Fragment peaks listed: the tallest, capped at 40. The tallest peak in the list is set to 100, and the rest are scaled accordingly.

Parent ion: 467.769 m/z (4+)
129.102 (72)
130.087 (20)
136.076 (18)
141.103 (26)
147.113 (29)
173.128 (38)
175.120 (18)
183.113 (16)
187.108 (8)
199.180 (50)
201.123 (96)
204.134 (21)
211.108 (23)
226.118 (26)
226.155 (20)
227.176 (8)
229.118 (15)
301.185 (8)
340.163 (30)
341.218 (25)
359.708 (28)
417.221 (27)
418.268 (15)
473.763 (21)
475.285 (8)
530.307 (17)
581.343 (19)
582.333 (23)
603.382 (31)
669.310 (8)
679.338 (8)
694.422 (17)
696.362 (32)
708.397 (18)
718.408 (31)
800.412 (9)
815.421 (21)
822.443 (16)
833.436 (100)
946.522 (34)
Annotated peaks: 147.113: y1 | 418.268: y4 | 603.382: y5 | 718.408: y6 | 359.708: y6^2 | 833.436: y7 | 417.221: y7^2 | 946.522: y8 | 473.763: y8^2 | 530.307: y9^2 | 229.118: b2 | 696.362: b6 | 129.102: y1-18 | 130.087: y1-17 | 815.421: y7-18 | 211.108: b2-18 | 679.338: b6-17 | 201.123: a2 | 199.180: int. LL-28 | 226.118: int. PQ | 226.155: int. KP | 227.176: int. LL | 340.163: int. PQN | 341.218: int. NLL
Call: DLKPQNLLIDDK[Carbamidomethyl]GTIK (0.50); else DLKPQNLLIDDKGTIK[Carbamidomethyl] (0.10)

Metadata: The biological material was derived from Homo sapiens. Sample details: strain: HEK293T; material: cells; treatment: paclitaxel (mitotic arrest); time: mitosis; medium: DMEM with 10% fetal bovine serum; extract: anti-FLAG immunoprecipitation, in-gel digest. Proteins were digested with trypsin. The peptide ions were fragmented by HCD; the mass spectrometer was Q Exactive HF.